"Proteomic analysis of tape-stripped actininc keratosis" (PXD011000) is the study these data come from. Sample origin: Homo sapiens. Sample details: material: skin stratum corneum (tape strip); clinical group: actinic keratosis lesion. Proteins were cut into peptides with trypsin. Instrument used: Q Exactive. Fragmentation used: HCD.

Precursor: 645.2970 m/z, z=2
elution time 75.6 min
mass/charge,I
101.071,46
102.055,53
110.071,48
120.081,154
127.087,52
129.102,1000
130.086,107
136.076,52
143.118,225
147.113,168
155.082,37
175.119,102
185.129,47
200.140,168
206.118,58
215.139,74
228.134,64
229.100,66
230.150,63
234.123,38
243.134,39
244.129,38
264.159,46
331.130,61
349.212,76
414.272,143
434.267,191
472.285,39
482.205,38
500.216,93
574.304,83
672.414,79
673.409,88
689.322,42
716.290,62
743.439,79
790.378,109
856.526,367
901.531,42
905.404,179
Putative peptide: C[+39.9949]LKDTDC[+57.0215]PGIK
Estimated probability: 70%
Alternative assignments: other [30%]
Marked peaks: [(129.102, "y1-H2O"), (130.086, "y1-NH3"), (147.113, "y1"), (229.100, "a2"), (414.272, "y4"), (482.205, "b4-H2O"), (500.216, "b4"), (574.304, "y5"), (689.322, "y6"), (716.290, "b6"), (790.378, "y7"), (905.404, "y8")]